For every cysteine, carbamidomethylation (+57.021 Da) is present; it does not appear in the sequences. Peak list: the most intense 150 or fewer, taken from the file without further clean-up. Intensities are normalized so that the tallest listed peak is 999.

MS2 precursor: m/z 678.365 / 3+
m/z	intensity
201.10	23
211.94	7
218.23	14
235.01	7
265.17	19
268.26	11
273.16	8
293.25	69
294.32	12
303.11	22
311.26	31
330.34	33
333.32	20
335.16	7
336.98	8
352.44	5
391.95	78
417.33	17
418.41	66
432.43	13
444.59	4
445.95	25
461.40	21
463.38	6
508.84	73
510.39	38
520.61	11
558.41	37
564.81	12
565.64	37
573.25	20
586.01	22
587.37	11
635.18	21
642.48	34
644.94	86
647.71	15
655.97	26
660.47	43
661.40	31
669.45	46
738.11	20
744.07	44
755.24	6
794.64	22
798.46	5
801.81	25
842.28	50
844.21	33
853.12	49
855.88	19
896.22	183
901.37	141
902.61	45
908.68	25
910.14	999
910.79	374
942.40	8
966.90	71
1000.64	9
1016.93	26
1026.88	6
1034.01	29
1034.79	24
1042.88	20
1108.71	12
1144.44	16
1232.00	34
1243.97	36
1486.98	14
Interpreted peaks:
y15++: 910.14
y15-H2O++: 901.37
y16+++: 644.94
y16++: 966.90
y11: 1243.97
b3: 330.34
b15++: 908.68
y7: 801.81
b13++: 794.64
Sequences that fit:
1. TLDW(diox)EIVELTNKLLDAK [more likely than not]

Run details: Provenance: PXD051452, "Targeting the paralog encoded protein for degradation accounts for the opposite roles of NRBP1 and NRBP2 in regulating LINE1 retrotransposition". organism=Homo sapiens. Recorded for this sample: strain: MCF-7; material: cells; extract: immunoprecipitate, in-gel trypsin digest. The proteins were cleaved with trypsin. The fragment scans are low resolution (about ±0.5 m/z).